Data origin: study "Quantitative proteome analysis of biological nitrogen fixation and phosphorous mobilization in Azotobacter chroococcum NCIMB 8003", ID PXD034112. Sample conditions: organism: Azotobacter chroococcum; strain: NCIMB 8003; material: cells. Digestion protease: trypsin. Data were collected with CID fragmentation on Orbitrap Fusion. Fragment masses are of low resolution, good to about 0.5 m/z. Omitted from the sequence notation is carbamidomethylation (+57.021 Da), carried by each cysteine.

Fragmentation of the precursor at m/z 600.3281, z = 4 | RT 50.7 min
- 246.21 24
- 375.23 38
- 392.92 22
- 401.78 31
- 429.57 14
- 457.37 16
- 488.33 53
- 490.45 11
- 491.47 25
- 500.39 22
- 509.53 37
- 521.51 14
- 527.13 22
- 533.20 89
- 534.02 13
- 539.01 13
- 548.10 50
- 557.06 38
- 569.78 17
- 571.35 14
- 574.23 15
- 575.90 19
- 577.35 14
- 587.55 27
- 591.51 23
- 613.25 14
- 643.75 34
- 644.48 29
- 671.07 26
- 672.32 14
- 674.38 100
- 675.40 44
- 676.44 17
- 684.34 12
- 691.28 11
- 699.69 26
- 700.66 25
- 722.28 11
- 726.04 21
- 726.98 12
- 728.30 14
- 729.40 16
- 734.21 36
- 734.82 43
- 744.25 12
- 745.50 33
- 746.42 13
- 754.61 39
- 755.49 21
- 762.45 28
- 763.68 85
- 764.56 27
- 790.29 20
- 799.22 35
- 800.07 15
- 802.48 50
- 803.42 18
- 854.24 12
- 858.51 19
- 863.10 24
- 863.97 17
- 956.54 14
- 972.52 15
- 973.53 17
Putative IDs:
1. VVLNKENTTIIDGAGAQADIEAR (confident)
Formula: C101H172N30O37
Share of listed intensity explained: 48%
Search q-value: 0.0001
Order taken from the database: L3-E6, N7-T9, A18-D19, A22-R23
Ions assigned: y2+ at 246.21, y3+ at 375.23, y7++ at 401.78, y4+ at 488.33, b9++ at 500.39, b10++ at 557.06, y12++ at 587.55, y13++ at 643.75, b12++ at 671.07, y6+ at 674.38, y6+ iso1 at 675.40, b13++ at 699.69, y21+++ at 734.21, b14++ at 734.82, b15-H2O++ at 754.61, b15++ at 763.68, b16++ at 799.22, y7+ at 802.48, y7+ iso1 at 803.42, y17++ at 858.51, b17++ at 863.10